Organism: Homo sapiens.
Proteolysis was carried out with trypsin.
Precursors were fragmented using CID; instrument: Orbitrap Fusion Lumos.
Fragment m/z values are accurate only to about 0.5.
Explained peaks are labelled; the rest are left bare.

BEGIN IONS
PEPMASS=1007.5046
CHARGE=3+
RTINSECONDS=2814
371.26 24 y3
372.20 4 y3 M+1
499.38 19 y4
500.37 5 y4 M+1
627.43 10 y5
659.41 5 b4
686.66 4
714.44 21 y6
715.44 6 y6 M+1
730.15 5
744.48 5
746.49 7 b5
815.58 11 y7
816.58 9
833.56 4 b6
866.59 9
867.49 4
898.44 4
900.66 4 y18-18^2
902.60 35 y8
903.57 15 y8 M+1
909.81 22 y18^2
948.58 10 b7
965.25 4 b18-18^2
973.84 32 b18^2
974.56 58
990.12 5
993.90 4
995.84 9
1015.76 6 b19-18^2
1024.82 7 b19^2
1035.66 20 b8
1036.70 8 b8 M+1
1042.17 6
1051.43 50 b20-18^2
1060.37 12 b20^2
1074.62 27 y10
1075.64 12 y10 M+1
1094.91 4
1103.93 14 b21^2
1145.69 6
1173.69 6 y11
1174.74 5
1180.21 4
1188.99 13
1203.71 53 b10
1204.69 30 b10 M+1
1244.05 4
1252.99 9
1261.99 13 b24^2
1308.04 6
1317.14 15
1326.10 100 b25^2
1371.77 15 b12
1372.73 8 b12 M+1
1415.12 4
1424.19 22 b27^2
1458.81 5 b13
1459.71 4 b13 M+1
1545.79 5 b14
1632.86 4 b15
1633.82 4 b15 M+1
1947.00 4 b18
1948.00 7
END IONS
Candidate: [+229.1629]-QLSTSSDSPAPASSSSQVTASTSQQPVR
P(correct): 0.99
Modifications: a TMT 6/10/11-plex tag on the N-terminus | Molecular formula: C120[13C]4H207N36[15N]O50 | Calculated mass: 3019.4897 Da | Precursor error: +0.7 ppm | Backbone bonds with an ion: 20 of 27 | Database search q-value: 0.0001 | Protein match: KAT8 regulatory NSL complex subunit 1 (KANSL1, Q7Z3B3) | Location: 825-852 | Residues the ladder does not order: Q1-T4, P9-A10, P11-A12, S16-Q17, P26-V27